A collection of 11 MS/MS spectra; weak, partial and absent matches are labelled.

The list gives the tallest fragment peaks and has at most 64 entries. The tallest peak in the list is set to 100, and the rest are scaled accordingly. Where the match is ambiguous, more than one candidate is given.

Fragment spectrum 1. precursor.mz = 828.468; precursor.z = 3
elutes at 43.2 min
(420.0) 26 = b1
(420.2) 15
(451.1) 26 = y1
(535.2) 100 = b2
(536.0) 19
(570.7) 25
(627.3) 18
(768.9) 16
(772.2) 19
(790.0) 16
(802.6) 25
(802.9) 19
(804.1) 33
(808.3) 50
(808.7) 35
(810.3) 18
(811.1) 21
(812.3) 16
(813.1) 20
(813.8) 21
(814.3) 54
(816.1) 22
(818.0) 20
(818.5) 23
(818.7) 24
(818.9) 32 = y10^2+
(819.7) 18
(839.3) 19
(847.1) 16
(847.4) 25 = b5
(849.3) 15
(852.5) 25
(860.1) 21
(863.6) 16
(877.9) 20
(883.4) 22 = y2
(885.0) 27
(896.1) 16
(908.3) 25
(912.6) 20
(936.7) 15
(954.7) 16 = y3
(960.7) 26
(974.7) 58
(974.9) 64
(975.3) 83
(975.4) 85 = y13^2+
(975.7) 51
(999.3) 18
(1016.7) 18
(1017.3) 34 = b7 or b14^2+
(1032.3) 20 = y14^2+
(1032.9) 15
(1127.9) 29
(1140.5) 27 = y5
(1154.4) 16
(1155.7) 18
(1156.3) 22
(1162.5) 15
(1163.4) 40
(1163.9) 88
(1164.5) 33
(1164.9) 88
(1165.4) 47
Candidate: [+304.2071]-DDPSQS[-18.0106]TNVLGEAK[+304.2071]K[+304.2071]
Probability correct: 50%
Alternative assignments: [+304.2071]-DDPSQST[-18.0106]NVLGEAK[+304.2071]K[+304.2071], probability 30%

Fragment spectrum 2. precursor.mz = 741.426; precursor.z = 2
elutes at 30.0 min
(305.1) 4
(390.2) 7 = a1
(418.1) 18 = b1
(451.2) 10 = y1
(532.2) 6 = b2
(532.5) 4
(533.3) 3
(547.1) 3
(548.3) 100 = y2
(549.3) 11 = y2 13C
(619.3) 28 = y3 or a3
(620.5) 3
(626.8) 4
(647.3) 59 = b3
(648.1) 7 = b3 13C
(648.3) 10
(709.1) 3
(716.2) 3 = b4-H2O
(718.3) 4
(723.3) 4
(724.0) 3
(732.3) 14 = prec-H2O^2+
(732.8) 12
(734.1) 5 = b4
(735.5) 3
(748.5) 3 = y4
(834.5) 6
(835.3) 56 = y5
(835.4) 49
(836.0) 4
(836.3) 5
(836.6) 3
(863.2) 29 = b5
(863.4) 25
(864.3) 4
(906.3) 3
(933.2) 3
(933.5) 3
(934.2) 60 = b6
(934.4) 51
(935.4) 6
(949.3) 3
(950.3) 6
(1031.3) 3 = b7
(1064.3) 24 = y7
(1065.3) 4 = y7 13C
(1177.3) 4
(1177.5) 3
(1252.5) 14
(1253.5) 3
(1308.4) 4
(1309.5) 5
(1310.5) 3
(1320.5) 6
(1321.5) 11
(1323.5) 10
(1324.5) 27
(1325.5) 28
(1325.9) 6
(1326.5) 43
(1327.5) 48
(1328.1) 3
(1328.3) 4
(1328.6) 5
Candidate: [+304.2071]-LNDSQ[+0.9840]APK[+304.2071]
Probability correct: 99%
PTMs: a TMTpro tag on the N-terminus, deamidation on Q5 and a TMTpro tag on K8
Species: Staphylococcus aureus

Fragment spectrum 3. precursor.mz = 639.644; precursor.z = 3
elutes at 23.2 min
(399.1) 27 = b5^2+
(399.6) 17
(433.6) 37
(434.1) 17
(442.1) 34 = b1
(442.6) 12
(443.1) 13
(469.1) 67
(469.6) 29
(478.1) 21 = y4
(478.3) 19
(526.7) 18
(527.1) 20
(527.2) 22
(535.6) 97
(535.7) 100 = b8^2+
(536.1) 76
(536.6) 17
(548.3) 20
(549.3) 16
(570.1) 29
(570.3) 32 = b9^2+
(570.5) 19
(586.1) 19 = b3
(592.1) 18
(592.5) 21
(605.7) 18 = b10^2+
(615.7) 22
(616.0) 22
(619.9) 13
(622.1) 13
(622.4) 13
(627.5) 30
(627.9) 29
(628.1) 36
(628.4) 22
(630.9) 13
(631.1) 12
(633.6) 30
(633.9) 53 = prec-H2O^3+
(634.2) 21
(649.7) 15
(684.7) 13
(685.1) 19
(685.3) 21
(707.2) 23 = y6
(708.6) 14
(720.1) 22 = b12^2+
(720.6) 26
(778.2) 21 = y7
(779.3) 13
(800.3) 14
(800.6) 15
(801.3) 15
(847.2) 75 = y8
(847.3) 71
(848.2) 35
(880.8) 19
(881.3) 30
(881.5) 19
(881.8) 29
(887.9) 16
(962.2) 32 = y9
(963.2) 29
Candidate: [+304.2071]-HSGPNSADS[-18.0106]ANDGFVR
Probability correct: 90%
PTMs: a TMTpro tag on the N-terminus and dehydration on S9
Species: Homo sapiens

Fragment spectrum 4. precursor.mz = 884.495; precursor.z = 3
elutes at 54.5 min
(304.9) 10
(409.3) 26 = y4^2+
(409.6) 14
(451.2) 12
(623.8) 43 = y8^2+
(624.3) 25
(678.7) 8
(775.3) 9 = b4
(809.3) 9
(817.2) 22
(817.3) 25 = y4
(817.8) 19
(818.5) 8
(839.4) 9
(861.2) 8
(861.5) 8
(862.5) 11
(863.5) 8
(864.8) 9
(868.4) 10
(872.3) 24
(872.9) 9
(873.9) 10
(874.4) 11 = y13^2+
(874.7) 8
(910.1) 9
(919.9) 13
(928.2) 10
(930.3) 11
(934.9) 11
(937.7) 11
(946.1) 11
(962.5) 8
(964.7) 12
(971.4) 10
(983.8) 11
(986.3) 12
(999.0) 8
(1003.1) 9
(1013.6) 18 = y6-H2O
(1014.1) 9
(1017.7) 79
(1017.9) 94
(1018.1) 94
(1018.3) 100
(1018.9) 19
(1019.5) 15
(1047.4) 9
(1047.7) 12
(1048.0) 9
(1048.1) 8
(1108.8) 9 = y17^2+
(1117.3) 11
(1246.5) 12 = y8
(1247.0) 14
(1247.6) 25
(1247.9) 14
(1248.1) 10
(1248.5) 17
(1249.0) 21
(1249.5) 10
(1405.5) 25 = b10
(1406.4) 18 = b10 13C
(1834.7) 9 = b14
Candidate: [+304.2071]-MILIQ[+0.9840]DGSQNTNVDK[+304.2071]PLR
Probability correct: 20%
Alternative assignments: [+304.2071]-MILIQDGSQN[+0.9840]TNVDK[+304.2071]PLR, probability 15%

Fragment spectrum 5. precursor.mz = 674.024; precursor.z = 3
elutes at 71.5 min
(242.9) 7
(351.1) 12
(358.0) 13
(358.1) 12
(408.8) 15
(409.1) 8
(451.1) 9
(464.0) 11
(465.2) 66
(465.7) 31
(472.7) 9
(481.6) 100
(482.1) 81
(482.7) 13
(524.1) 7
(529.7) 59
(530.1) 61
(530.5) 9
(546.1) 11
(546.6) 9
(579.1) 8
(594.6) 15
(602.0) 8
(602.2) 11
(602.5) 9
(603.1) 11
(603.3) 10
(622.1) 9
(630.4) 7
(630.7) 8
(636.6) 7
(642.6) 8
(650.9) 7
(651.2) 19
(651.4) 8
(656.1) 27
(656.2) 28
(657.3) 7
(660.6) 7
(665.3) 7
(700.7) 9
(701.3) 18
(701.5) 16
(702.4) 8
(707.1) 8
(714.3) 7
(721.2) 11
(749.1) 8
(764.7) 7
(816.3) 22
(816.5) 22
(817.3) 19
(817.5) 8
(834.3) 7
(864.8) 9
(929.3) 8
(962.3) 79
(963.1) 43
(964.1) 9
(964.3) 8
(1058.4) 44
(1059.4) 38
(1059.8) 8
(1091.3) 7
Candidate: no confident match

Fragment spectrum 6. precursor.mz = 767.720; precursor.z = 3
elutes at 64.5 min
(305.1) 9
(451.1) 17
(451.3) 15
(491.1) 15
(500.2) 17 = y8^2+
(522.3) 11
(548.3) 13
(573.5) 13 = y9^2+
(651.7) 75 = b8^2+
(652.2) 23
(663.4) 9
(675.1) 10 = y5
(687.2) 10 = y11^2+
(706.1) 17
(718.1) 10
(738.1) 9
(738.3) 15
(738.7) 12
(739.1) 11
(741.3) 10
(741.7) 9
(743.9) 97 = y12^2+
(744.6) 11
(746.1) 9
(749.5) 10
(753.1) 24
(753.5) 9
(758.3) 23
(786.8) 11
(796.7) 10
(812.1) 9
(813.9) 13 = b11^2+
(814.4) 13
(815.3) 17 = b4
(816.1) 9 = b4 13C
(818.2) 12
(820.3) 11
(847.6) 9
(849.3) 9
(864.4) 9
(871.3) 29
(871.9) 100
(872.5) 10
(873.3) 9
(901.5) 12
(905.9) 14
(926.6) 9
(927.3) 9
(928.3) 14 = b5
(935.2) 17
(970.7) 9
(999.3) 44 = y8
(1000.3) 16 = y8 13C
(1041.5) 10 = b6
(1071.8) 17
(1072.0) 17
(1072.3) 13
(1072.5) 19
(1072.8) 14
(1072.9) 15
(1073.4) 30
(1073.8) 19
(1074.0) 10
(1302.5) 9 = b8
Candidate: [+304.2071]-AFYEILNM[+15.9949]PNLNEEQR
Probability correct: 65%

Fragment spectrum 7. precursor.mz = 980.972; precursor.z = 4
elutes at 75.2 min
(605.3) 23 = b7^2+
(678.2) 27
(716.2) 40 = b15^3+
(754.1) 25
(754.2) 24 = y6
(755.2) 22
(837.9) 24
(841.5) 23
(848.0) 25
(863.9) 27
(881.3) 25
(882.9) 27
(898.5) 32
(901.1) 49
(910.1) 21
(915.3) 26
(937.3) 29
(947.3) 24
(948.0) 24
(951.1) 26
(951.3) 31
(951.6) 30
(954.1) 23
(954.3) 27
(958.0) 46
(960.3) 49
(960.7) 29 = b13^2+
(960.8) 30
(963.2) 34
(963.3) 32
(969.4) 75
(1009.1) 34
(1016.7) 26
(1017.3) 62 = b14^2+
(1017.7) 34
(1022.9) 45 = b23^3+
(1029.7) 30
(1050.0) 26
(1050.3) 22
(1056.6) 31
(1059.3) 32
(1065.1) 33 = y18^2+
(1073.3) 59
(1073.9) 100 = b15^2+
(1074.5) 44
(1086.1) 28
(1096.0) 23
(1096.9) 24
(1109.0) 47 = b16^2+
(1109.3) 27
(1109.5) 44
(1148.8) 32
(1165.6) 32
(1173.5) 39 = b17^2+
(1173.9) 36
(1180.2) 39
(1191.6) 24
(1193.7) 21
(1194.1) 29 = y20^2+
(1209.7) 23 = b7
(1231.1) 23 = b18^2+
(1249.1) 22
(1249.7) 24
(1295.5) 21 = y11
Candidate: [+304.2071]-GILK[+114.0317]HLEPEPEEEIIAEDYDDDPVDYEATR selected as M+2
Probability correct: 90%
PTMs: a TMTpro tag on the N-terminus and glutarylation on K4
Species: Homo sapiens

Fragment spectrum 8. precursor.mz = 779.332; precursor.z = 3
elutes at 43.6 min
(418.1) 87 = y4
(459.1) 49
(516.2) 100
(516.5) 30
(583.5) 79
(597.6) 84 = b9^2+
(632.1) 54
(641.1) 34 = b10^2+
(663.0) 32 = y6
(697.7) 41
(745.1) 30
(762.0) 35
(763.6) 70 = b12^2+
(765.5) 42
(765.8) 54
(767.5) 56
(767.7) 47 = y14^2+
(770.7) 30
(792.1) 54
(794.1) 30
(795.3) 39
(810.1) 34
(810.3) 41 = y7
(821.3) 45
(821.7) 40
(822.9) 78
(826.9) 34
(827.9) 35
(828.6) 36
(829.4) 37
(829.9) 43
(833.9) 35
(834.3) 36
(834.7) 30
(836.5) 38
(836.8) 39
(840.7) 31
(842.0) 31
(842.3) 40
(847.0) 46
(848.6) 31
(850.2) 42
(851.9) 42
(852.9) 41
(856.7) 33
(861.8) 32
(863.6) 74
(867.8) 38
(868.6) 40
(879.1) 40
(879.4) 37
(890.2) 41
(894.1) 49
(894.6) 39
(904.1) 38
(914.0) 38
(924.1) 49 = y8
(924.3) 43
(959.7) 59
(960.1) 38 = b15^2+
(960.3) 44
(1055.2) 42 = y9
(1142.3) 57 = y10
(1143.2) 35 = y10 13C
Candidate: [+304.2071]-GGHMDDGGYSMNFNMSS[-18.0106]SR
Probability correct: 30%
Alternative assignments: [+304.2071]-GGHMDDGGYSMNFNMS[-18.0106]SSR, probability 30%; [+304.2071]-GGHMDDGGYSMNFNMSSS[-18.0106]R, probability 30%

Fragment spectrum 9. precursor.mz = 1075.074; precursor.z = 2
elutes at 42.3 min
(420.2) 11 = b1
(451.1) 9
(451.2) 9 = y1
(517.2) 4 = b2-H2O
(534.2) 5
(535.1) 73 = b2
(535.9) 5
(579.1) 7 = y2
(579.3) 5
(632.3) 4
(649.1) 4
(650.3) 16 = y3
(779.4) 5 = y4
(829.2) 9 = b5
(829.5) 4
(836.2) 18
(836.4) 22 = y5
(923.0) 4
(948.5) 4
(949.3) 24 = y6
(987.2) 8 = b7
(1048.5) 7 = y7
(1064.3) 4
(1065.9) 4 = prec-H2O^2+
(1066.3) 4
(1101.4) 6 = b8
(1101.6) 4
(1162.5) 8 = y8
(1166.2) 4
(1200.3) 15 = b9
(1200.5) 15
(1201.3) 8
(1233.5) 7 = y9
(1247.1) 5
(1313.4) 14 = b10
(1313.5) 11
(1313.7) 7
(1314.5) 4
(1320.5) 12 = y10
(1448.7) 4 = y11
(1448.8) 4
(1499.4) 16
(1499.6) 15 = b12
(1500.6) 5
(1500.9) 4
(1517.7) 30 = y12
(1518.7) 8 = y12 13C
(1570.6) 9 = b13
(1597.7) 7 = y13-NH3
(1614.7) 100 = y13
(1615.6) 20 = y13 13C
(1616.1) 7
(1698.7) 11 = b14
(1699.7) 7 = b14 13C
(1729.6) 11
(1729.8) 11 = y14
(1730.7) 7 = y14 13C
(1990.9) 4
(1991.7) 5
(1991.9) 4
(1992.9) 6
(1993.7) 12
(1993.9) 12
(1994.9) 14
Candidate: [+304.2071]-DDPS[-18.0106]QSANVLGEAQK[+304.2071]
Probability correct: 85%
PTMs: a TMTpro tag on the N-terminus, dehydration on S4 and a TMTpro tag on K15
Species: Staphylococcus aureus

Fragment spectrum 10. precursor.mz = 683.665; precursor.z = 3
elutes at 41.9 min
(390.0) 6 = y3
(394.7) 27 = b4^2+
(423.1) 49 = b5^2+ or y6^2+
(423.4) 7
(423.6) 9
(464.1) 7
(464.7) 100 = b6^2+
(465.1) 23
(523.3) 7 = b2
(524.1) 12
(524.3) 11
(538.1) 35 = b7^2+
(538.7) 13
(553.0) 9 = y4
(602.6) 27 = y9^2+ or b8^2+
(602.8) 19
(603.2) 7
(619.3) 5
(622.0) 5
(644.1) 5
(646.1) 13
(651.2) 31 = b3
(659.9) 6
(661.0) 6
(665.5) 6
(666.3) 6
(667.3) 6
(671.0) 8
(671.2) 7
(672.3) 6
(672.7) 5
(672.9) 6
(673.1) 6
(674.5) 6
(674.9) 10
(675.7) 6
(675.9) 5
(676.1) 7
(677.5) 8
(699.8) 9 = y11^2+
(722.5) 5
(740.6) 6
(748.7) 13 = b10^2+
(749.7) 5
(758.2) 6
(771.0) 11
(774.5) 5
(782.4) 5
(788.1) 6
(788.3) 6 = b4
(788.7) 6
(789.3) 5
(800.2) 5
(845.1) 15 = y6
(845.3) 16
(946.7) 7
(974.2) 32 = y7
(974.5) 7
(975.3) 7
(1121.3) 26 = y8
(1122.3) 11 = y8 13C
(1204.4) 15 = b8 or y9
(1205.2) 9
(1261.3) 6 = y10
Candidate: [+304.2071]-FAQHGT[-18.0106]FEYEYSQR
Probability correct: 80%

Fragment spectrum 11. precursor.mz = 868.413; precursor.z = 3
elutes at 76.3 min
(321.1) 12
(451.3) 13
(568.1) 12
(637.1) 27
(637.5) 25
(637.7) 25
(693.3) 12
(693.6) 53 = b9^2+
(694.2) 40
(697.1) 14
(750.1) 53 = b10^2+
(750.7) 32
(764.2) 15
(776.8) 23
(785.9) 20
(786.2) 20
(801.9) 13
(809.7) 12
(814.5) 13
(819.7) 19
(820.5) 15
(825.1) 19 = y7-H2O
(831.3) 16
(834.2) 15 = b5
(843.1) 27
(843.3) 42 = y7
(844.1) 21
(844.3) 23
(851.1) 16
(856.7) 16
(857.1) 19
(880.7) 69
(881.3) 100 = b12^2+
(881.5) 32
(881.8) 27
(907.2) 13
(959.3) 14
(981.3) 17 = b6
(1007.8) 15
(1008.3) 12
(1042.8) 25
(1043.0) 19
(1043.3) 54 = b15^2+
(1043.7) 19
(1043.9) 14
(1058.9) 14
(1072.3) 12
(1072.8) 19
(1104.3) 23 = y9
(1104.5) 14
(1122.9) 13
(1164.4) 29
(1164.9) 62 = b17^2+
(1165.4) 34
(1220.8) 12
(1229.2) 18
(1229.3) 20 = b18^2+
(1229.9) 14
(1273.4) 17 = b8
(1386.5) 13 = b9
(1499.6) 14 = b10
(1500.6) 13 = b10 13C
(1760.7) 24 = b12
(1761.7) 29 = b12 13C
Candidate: [+304.2071]-DQQSAFYEILNM[+15.9949]PNLNEEQ
Probability correct: 90%
PTMs: a TMTpro tag on the N-terminus and oxidation on M12
Species: Staphylococcus aureus

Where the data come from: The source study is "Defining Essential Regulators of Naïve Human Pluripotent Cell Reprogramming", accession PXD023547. This one is from Homo sapiens. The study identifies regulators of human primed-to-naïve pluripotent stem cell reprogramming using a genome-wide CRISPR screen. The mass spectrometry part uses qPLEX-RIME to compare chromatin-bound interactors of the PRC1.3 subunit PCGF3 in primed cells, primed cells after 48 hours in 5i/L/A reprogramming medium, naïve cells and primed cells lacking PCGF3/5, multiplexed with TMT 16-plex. Sample details: material: pluripotent stem cell chromatin; extract: anti-PCGF3+5 chromatin immunoprecipitation (RIME). enzyme=trypsin. Tandem mass spectra were obtained on Orbitrap Fusion Lumos by means of CID fragmentation. Fragment tolerance: 0.5 m/z.